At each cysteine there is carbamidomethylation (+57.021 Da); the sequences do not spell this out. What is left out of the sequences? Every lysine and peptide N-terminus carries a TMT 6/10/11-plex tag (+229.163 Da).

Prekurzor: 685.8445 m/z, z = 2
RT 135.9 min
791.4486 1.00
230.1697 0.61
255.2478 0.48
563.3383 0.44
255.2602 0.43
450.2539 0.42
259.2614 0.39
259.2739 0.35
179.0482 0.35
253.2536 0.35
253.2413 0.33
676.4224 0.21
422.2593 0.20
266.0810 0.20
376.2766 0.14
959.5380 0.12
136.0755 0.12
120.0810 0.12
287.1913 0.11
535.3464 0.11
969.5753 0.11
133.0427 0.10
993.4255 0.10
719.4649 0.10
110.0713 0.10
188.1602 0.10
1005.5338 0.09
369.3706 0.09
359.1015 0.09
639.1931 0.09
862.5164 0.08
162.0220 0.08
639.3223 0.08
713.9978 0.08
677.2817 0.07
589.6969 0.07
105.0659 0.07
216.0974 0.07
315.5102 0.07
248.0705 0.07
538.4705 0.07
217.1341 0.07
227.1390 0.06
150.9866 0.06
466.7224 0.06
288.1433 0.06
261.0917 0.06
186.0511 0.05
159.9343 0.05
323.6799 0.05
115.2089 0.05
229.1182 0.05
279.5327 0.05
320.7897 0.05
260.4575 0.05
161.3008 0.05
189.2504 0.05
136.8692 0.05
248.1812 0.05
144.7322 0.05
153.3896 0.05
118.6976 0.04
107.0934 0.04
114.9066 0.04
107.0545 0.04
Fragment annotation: 179.05 (y1), 266.08 (y2), 287.19 (b1), 450.25 (b2), 563.34 (b3), 676.42 (b4), 791.45 (b5), 248.07 (y2-H2O), 959.54 (b7-H2O), 422.26 (a2), 535.35 (a3), 133.04 (Imm-C(cam)), 136.08 (Imm-Y), 230.17 (tag ion)
Hits:
1) GYILDVSQSC, probability 99%
PTMs: only the fixed ones | Theoretical neutral mass: 1369.6751 Da | Precursor mass error: -0.4 ppm | Bond coverage: 7 of 9 | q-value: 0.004 | Protein match: ZP domain-containing protein (MGAL_10B089244, A0A8B6GJD2) | Location: 34-43 | Precursor neutral mass: 1369.674 Da | Residues the ladder does not order: V6-Q8

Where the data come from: Origin (species): Mytilus galloprovincialis. The sample: material: oocytes; multiplexed conditions: seawater control, DMSO 1.5 M, ethylene glycol 1.5 M, each cryoprotectant with flash freezing or monitored slow freezing; fraction: 3. Digestion of the proteins employed trypsin. Measurements were performed with LTQ Orbitrap Elite as the instrument.